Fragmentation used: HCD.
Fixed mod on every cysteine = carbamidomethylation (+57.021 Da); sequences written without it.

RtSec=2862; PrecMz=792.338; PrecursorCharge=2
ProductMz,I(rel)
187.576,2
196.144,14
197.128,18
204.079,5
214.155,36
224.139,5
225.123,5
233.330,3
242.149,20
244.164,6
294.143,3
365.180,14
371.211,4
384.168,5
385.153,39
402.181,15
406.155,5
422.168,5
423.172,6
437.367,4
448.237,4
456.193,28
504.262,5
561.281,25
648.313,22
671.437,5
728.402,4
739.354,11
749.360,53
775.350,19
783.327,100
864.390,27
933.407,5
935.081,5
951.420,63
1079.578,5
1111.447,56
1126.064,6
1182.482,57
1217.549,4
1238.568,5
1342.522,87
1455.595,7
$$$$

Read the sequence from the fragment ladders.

The precursor appears at m/z 792.338 with charge 2+; its neutral mass is 1582.661 Da.

y series, reading in from the C-terminus, initial value water plus a proton (19.018):
y? 504.262: +485.244 = residues not identified by this step
y? 561.281: +57.019 = G
y? 648.313: +87.032 = S
y? 749.360: +101.047 = T
y? 864.390: +115.030 = D
y? 951.420: +87.030 = S
y? 1111.447: +160.027 = C(+57.02)
y? 1182.482: +71.035 = A
y? 1342.522: +160.040 = C(+57.02)
y? 1455.595: +113.073 = L/I
MH+ minus the last y ion: 128.07 = Q

Here is the b series, read from the N-terminus and starting from a proton (1.007):
b2 242.149: +241.142 = tentatively L/I + Q, order unknown
b3 402.181: +160.032 = C(+57.02)

From these steps alone: QLCACSDTSG[485.244]. Any L could be I.

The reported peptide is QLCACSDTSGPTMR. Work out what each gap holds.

PTMR accounts for the 485.244 gap (calc. 485.242).
The peptide's calculated mass is 1582.654 Da.

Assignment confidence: firm
Explained peaks: y4 at 504.262, y5 at 561.281, y6 at 648.313, y7 at 749.360, y8 at 864.390, y9 at 951.420, y10 at 1111.447, y11 at 1182.482, y12 at 1342.522, y13 at 1455.595, b2 at 242.149, b3 at 402.181, y9-18 at 933.407, b2-18 at 224.139, b2-17 at 225.123, b3-18 at 384.168, b3-17 at 385.153, b4-17 at 456.193, a2 at 214.155, prec-18(2+) at 783.327